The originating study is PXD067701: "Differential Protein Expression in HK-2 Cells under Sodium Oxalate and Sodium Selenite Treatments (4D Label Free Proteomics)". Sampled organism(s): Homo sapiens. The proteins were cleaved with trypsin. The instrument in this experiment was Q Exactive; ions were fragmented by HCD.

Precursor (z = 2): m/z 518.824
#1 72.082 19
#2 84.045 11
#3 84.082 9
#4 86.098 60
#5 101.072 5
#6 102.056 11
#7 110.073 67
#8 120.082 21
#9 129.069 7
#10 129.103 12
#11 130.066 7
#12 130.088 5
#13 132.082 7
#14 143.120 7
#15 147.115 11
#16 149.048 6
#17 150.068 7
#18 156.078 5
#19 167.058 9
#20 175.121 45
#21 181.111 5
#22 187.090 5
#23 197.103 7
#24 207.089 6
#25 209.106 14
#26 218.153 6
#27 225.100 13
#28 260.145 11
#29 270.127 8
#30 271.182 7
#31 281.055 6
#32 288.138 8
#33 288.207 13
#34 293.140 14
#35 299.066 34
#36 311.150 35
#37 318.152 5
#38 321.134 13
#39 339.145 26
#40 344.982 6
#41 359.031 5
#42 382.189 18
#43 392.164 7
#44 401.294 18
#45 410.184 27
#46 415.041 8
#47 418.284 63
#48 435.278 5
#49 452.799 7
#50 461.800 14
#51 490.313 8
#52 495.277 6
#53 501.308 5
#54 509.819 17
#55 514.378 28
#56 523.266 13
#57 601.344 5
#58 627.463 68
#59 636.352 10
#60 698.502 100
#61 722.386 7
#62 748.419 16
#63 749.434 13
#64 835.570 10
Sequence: GGSHALLLLR - 99%
Modified residues: none | Elemental formula: C46H81N15O12 | Theoretical neutral mass: 1035.6189 Da | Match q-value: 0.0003 | Organism: Homo sapiens | Observed mass: 1035.633 Da | Specificity: one end was not made by the enzyme | Order not fixed by the main ion series: none
Peaks accounted for: 86.10 -> immonium L/I, 110.07 -> immonium H, 175.12 -> y1, 181.11 -> HA-CO internal, 207.09 -> SH-H2O internal, 209.11 -> HA internal, 225.10 -> SH internal, 271.18 -> y2-NH3, 288.21 -> y2, 311.15 -> a4, 321.13 -> b4-H2O, 339.15 -> b4, 382.19 -> a5, 401.29 -> y3, 410.18 -> b5, 418.28 -> y7++, 435.28 -> HALL internal, 452.80 -> y8-H2O++, 461.80 -> y8++, 490.31 -> y9++, 495.28 -> a6, 509.82 -> precursor-H2O++, 514.38 -> y4, 523.27 -> b6, 627.46 -> y5, 636.35 -> b7, 698.50 -> y6, 749.43 -> b8, 835.57 -> y7